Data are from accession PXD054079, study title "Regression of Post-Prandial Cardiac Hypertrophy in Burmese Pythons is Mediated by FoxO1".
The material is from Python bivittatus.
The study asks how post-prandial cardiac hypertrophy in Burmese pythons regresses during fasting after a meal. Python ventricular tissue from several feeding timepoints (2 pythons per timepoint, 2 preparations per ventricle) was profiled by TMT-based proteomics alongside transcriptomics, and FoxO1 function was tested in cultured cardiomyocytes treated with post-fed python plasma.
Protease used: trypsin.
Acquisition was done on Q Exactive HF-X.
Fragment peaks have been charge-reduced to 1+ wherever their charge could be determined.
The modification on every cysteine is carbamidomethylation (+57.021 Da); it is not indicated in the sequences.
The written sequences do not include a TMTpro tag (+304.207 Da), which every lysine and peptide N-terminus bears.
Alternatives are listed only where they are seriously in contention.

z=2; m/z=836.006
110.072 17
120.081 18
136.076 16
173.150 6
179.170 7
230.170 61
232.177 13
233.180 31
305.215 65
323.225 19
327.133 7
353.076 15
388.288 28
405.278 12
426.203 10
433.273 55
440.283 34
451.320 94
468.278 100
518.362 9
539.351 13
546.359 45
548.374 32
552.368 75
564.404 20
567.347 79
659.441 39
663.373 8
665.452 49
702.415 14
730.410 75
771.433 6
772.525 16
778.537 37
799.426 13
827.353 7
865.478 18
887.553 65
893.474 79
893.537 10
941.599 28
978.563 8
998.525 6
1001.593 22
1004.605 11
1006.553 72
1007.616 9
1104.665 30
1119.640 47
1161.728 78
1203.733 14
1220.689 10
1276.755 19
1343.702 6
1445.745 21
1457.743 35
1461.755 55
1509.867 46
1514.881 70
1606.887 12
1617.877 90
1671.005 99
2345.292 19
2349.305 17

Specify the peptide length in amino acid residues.
Length: 8 residues.

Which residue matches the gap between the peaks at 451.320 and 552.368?
Here the gap is 101.048, a match for threonine (T) with its residue mass of 101.048.

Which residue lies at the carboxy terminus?
Lysine, K.

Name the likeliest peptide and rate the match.
YVYYLITK (confidence 0.99)

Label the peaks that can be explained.
immonium Y = 136.076; tag ion = 305.215; int(YY) = 327.133; int(VYY) = 426.203; a1 = 440.283; y1 = 451.320; b1 = 468.278; a2 = 539.351; y2 = 552.368; b2 = 567.347; y3 = 665.452; a3 = 702.415; b3 = 730.410; y4 = 778.537; a4 = 865.478; b4 = 893.474; y5 = 941.599; a5 = 978.563; b5 = 1006.553; y6 = 1104.665; b6 = 1119.640; y7 = 1203.733; b7 = 1220.689; p = 1671.005